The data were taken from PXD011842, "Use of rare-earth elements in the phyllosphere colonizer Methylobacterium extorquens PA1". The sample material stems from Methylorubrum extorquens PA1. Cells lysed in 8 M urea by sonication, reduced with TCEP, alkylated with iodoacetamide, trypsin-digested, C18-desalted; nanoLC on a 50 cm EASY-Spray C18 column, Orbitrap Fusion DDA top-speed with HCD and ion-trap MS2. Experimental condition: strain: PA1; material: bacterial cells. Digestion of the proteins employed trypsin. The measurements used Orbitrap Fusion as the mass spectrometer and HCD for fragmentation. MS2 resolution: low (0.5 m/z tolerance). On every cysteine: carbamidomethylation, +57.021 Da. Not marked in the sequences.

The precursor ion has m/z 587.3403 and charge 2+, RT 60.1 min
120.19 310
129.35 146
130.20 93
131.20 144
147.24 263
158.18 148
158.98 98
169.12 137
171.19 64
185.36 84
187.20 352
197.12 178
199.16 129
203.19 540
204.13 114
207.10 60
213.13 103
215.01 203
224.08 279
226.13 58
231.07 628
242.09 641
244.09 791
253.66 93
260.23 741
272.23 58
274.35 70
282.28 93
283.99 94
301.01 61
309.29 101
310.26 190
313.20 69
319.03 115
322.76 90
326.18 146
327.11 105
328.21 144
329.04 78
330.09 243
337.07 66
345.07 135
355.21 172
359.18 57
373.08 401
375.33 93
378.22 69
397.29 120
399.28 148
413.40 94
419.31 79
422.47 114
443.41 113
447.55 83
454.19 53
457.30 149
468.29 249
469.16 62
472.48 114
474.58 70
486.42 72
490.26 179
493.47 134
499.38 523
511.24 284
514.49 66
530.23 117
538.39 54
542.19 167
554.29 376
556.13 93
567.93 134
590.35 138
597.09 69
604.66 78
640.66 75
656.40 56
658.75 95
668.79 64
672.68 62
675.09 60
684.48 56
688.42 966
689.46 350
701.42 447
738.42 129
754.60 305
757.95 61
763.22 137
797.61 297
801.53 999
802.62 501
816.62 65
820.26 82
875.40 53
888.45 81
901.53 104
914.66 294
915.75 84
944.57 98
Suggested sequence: ASTLIVVDDIK (very strong)
PTMs: none | Elemental formula: C52H92N12O18 | Explained intensity: 32% | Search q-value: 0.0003
Marked peaks: y7 (801.53), y6 (688.42), y2 or b3 (260.23), b3-H2O (242.09), y7+i (802.62), y6+i (689.46), y8 (914.66), y1 (147.24), b5-H2O (468.29), y4 (490.26), b4-H2O (355.21), a2 (131.20), y3 (375.33), y8+i (915.75), b5 (486.42), b5-H2O+i (469.16), b7 (684.48)